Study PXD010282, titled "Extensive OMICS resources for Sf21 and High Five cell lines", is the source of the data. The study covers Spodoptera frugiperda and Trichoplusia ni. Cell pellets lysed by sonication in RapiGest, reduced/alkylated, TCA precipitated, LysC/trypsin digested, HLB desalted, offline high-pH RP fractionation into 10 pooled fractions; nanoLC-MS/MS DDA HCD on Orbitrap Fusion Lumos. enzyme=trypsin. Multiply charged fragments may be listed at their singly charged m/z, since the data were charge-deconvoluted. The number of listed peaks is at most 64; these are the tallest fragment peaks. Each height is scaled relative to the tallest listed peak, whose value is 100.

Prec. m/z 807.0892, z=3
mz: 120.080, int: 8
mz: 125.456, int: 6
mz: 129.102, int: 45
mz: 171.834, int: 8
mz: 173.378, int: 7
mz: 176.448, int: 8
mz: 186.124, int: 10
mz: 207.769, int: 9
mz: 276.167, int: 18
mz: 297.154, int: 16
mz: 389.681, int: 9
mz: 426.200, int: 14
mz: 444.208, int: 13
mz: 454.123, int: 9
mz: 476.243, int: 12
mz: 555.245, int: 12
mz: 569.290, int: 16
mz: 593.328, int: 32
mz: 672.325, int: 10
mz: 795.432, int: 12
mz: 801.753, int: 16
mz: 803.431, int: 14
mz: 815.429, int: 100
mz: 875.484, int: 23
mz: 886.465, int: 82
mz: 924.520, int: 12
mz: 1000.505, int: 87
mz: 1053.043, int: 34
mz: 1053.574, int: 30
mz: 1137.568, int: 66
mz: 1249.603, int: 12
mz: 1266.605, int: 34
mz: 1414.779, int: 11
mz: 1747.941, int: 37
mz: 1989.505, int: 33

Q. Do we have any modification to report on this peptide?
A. No, there is none to report.

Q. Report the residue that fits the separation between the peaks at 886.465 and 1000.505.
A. Difference 114.040, in line with asparagine (N) (residue mass 114.043).

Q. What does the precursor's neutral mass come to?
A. The expression (m/z − 1.00728) × 3 evaluates to 2418.246 Da.

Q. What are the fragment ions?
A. 276.167 y(2), 476.243 y(4), 815.429 y(7), 886.465 y(8), 1000.505 y(9), 1137.568 y(10), 569.290 y(10) 2+, 1266.605 y(11), 803.431 y(14) 2+, 1747.941 y(16), 1053.043 y(19) 2+, 444.208 b(4), 672.325 b(6), 1249.603 y(11)-NH3, 297.154 b(3)-H2O, 426.200 b(4)-H2O, 555.245 b(5)-H2O, 186.124 internal GK

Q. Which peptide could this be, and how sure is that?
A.
- EGKEEVAAILLEHNAPIEAETR 99%

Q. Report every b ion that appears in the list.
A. b4 and b6.